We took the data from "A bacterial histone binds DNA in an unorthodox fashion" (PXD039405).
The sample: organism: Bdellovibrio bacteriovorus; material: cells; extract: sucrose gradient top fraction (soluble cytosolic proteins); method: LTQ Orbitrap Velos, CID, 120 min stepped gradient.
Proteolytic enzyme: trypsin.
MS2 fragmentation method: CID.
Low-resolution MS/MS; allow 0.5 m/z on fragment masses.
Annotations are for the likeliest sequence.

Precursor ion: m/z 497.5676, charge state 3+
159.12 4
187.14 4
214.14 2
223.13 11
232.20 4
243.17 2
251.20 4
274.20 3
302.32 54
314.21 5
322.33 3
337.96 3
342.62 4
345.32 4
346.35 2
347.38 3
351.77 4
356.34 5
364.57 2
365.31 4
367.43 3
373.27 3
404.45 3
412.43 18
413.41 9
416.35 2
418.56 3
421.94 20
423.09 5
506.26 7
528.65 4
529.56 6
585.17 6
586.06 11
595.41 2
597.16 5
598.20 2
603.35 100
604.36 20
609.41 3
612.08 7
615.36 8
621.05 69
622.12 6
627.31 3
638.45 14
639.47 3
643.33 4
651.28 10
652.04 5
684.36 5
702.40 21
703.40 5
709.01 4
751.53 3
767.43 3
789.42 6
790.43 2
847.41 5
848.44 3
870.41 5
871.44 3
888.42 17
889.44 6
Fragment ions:
| m/z | ion |
|---|---|
| 506.26 | y4 |
| 603.35 | y5 |
| 302.32 | y5^2 |
| 789.42 | y6 |
| 621.05 | y10^2 |
| 251.20 | b2 |
| 365.31 | b3 |
| 615.36 | b5 |
| 351.77 | b6^2 |
| 888.42 | b7 |
| 684.36 | b6-H2O |
| 870.41 | b7-H2O |
| 223.13 | a2 |
| 702.40 | b6 or y11^2 |
| 159.12 | immonium W |
| 604.36 | y5 M+1 |
| 790.43 | y6 M+1 |
| 889.44 | b7 M+1 |
Interpretation: SYNHLSWPETEK
Probability: 99%
Runners-up: n/a
Mods: none; Monoisotopic mass: 1489.6838 Da; Precursor mass error: -1.9 ppm; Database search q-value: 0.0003; Observed mass: 1489.681 Da